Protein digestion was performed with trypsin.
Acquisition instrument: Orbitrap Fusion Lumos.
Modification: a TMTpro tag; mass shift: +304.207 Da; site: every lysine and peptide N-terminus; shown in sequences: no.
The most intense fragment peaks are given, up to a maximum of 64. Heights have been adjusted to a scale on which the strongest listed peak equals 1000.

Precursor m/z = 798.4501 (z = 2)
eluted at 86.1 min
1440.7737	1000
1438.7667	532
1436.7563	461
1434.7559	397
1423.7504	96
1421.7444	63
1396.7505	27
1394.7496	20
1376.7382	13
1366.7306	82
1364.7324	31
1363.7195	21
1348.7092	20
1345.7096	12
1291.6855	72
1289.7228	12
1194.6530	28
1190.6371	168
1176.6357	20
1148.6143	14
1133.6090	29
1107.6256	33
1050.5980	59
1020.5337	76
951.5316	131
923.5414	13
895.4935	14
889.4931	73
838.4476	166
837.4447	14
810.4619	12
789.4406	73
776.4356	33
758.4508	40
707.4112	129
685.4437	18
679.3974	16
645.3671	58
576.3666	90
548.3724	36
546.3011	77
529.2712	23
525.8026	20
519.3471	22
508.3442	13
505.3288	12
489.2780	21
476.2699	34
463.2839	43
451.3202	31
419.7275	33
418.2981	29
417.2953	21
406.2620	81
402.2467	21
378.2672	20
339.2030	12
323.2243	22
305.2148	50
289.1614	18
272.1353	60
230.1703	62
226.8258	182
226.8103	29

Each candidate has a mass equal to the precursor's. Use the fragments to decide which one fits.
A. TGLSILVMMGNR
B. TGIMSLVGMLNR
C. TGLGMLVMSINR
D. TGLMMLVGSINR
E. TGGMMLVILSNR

Best fit: D
Tally of matched b and y ions: 7 for A, 11 for B, 11 for C, 19 for D and 7 for E.

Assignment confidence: 0.99
Peak labels: 1190.6371 y_11 | 838.4476 b_5 | 951.5316 b_6 | 707.4112 b_4 | 576.3666 b_3 | 406.2620 b_1 | 546.3011 y_5 | 1020.5337 y_9 | 889.4931 y_8 | 789.4406 parent-H2O++ | 272.1353 y_2-NH3 | 1050.5980 b_7 | 645.3671 y_6 | 305.2148 cleaved tag | 463.2839 b_2 | 758.4508 y_7 | 548.3724 a_3 | 1107.6256 b_8 | 1133.6090 y_10 | 1194.6530 b_9 | 529.2712 y_5-NH3 | 402.2467 y_3 | 489.2780 y_4 | 378.2672 a_1 | 1176.6357 b_9-H2O | 289.1614 y_2 | 923.5414 a_6 | 1289.7228 b_10-H2O